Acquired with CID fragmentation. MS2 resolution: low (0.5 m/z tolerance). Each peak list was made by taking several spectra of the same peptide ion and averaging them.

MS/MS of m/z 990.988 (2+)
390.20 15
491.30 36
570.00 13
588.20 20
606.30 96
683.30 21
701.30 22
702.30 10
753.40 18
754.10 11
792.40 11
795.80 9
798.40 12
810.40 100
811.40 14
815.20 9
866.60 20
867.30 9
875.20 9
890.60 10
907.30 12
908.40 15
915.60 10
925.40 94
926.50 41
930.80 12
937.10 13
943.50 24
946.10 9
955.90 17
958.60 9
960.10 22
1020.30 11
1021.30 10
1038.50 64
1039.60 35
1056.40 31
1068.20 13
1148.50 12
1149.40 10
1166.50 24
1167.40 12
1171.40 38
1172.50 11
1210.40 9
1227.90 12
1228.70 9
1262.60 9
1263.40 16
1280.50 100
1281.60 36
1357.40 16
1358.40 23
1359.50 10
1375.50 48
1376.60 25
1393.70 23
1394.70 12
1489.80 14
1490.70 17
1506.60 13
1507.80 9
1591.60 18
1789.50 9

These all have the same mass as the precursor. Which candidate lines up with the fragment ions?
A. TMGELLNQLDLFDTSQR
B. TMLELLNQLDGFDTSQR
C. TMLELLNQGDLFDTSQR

Choice B, TMLELLNQLDGFDTSQR.

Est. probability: 99%
Matched peaks:
y_7+	810.40
y_11+	1280.50
y_5+	606.30
y_8+	925.40
y_9+	1038.50
b_12+	1375.50
y_8+ isotope	926.50
b_10+	1171.40
y_11+ isotope	1281.60
y_4+	491.30
y_9+ isotope	1039.60
b_9+	1056.40
b_12+ isotope	1376.60
y_10+	1166.50
b_8+	943.50
y_12+	1393.70
b_6+	701.30
b_6-H2O+	683.30
b_5+	588.20
b_14+	1591.60
y_6+	753.40
b_13+	1490.70
y_3+	390.20
y_8-NH3+	908.40
y_13-NH3+	1489.80
y_7+ isotope	811.40
y_13+	1506.60
y_10+ isotope	1167.40
b_7-NH3+	798.40
y_10-H2O+	1148.50
y_8-H2O+	907.30
y_12+ isotope	1394.70
y_7-H2O+	792.40
b_10+ isotope	1172.50
y_13++	754.10
b_6+ isotope	702.30
y_10-H2O+ isotope	1149.40
b_7+	815.20
y_15++	875.20
y_11-H2O+	1262.60